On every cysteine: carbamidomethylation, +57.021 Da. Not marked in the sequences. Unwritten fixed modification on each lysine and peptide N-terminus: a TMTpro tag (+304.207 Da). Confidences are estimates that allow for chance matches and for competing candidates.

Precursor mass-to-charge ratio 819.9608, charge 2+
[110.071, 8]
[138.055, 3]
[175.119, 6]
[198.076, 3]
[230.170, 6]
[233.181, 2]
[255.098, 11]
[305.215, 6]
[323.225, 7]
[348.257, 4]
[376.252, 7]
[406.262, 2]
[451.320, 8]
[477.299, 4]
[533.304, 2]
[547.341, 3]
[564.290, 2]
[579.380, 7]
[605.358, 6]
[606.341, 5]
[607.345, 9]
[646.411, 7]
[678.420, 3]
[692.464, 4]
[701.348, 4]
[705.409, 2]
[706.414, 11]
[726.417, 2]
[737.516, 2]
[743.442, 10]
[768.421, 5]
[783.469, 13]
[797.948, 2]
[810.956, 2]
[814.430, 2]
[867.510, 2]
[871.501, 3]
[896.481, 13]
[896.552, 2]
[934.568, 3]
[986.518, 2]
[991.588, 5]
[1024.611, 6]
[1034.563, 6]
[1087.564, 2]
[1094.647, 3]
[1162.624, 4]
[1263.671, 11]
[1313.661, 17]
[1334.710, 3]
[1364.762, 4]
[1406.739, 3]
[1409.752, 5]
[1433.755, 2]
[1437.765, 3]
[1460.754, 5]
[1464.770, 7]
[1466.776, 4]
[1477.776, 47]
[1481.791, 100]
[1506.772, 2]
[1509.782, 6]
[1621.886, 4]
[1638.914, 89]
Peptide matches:
  ATQYQPLTASVR (firm)
Modified residues: only the fixed ones
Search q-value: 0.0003
Organism: Rattus norvegicus
Interpreted peaks:
[110.071, 8] n/a
[138.055, 3] n/a
[175.119, 6] y1
[198.076, 3] n/a
[230.170, 6] n/a
[233.181, 2] n/a
[255.098, 11] n/a
[305.215, 6] tag ion
[323.225, 7] n/a
[348.257, 4] a1
[376.252, 7] b1
[406.262, 2] n/a
[451.320, 8] n/a
[477.299, 4] b2
[533.304, 2] y5
[547.341, 3] n/a
[564.290, 2] n/a
[579.380, 7] n/a
[605.358, 6] b3
[606.341, 5] n/a
[607.345, 9] n/a
[646.411, 7] n/a
[678.420, 3] n/a
[692.464, 4] n/a
[701.348, 4] n/a
[705.409, 2] n/a
[706.414, 11] n/a
[726.417, 2] y7-NH3
[737.516, 2] n/a
[743.442, 10] y7
[768.421, 5] b4
[783.469, 13] n/a
[797.948, 2] n/a
[810.956, 2] precursor-H2O(2+)
[814.430, 2] n/a
[867.510, 2] n/a
[871.501, 3] y8
[896.481, 13] b5
[896.552, 2] n/a
[934.568, 3] n/a
[986.518, 2] n/a
[991.588, 5] n/a
[1024.611, 6] n/a
[1034.563, 6] y9
[1087.564, 2] n/a
[1094.647, 3] n/a
[1162.624, 4] y10
[1263.671, 11] y11
[1313.661, 17] n/a
[1334.710, 3] n/a
[1364.762, 4] n/a
[1406.739, 3] n/a
[1409.752, 5] n/a
[1433.755, 2] n/a
[1437.765, 3] n/a
[1460.754, 5] n/a
[1464.770, 7] n/a
[1466.776, 4] n/a
[1477.776, 47] n/a
[1481.791, 100] n/a
[1506.772, 2] n/a
[1509.782, 6] n/a
[1621.886, 4] n/a
[1638.914, 89] precursor

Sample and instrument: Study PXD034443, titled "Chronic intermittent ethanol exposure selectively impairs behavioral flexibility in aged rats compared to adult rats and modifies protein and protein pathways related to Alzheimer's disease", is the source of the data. Biological source: Rattus norvegicus. Experimental condition: material: hippocampus; time: young adult (8 weeks old at start); tmt mix: ethanol gavage and water gavage rats; fraction: 4. The protease here was trypsin. Data acquired on Q Exactive HF.